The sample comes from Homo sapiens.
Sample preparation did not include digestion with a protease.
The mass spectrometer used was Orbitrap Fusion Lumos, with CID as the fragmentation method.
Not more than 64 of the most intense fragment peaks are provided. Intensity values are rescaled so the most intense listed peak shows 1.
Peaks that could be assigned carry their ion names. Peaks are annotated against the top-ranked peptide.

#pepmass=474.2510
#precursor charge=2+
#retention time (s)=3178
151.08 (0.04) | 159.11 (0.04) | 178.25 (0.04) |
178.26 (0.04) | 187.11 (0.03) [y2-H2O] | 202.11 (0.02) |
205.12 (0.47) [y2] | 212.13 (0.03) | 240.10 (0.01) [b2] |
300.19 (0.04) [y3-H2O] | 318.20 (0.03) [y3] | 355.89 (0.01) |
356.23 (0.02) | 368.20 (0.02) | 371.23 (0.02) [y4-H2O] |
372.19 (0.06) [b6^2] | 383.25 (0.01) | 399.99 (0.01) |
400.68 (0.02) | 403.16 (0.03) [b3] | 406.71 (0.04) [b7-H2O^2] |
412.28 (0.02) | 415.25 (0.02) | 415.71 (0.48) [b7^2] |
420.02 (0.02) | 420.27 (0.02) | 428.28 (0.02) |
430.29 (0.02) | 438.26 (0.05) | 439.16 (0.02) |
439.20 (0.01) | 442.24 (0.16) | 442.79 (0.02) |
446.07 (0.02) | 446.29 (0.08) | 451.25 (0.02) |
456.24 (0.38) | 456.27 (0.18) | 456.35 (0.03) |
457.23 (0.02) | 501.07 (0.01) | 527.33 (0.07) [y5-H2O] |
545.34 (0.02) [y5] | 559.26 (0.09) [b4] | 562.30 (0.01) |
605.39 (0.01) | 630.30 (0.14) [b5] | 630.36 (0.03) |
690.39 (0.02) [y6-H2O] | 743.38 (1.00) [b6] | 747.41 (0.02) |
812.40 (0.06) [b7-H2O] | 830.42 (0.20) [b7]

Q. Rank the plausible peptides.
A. [Gln->pyro-Glu]-QQYRALSV, confident, 99%

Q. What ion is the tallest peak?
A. The ion at m/z 743.38 is b6, corresponding to the first 6 residues (QQYRAL), charge 1+.